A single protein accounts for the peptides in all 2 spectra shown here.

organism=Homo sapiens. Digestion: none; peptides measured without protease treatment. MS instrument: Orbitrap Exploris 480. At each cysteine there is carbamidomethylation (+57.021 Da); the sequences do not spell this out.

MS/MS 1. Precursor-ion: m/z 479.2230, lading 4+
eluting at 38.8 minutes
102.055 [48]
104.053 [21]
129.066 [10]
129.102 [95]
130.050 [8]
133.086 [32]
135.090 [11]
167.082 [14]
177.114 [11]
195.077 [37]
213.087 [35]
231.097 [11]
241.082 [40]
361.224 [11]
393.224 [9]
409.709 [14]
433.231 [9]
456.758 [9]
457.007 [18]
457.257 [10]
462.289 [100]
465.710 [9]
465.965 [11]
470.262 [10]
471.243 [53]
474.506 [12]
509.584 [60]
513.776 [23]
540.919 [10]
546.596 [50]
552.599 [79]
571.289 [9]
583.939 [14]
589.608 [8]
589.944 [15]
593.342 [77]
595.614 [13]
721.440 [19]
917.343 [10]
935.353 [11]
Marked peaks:
102.055  a1
104.053  immonium M
231.097  a2
241.082  b2-H2O
361.224  y6(2+)
393.224  y3
433.231  y11(3+)
470.262  y8(2+)
471.243  y12(3+)
509.584  y13(3+)
513.776  y9(2+)
552.599  y14(3+)
571.289  y10(2+)
593.342  y5
595.614  y15(3+)
721.440  y6
Proposed peptide: EEEDNRDSSMKLSFRA
P(correct): 99%

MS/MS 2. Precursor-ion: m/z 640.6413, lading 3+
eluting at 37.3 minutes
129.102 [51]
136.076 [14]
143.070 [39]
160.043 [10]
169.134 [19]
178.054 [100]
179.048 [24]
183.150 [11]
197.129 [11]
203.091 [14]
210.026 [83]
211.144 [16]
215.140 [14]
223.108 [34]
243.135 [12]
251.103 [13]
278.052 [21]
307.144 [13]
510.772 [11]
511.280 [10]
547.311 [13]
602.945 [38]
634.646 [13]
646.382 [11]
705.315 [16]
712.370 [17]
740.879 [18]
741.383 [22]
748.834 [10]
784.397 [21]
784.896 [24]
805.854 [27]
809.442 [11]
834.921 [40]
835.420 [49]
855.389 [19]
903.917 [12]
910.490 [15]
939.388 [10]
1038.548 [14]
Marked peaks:
179.048  y1
183.150  a2
211.144  b2
307.144  y2
510.772  b10-H2O(2+)
602.945  y16(3+)
705.315  y12(2+)
748.834  y13(2+)
805.854  y14(2+)
835.420  b8-H2O
855.389  y15(2+)
903.917  y16(2+)
939.388  y8
1038.548  b10
Proposed peptide: LPVNSPMNKGDTEVMKC
P(correct): 99%

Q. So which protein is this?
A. Chromogranin-A (CHGA, P10645).

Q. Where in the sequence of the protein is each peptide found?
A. LPVNSPMNKGDTEVMKC (19-35), EEEDNRDSSMKLSFRA (363-378).

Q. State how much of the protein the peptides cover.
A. Covered residues: 33/457 (7%).